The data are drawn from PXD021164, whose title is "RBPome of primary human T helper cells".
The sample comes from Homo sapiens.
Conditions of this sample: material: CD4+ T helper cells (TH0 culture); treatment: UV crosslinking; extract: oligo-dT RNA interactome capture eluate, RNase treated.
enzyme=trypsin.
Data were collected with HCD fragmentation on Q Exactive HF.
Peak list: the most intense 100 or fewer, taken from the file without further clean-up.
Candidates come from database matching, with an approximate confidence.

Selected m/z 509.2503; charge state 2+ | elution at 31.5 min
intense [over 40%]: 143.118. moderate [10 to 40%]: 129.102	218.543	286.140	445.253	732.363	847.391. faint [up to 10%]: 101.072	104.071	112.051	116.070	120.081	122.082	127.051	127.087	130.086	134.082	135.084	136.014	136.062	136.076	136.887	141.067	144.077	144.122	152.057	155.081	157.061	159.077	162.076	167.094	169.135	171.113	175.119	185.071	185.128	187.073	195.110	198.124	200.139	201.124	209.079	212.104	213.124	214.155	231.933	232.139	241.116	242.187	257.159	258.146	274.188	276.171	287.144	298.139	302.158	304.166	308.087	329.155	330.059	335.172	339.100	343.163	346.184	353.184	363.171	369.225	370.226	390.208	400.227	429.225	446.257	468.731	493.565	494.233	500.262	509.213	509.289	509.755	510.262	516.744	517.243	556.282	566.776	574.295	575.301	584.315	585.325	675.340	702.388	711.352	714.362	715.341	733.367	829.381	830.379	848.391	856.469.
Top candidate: (+57.02)-LDGTEVNGR (probable)
PTMs: carbamidomethylation on the N-terminus | Intensity explained: 57% | Bonds covered: 8 of 8 | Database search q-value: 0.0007 | Source protein: Serine/arginine-rich splicing factor 4 (SRSF4, Q08170) | Species: Homo sapiens | Measured neutral mass: 1016.486 Da
Peak labels:
  141.07 int. GT-H2O
  143.12 a1
  144.12 a1 M+1
  159.08 int. GT
  171.11 b1
  175.12 y1
  232.14 y2
  258.15 a2
  286.14 b2
  287.14 b2 M+1
  329.16 y3-NH3
  343.16 b3
  346.18 y3
  445.25 y4
  446.26 y4 M+1
  556.28 y5-H2O
  574.30 y5
  575.30 y5 M+1
  675.34 y6
  715.34 y7-NH3
  732.36 y7
  733.37 y7 M+1
  829.38 y8-H2O
  830.38 y8-H2O M+1
  847.39 y8
  848.39 y8 M+1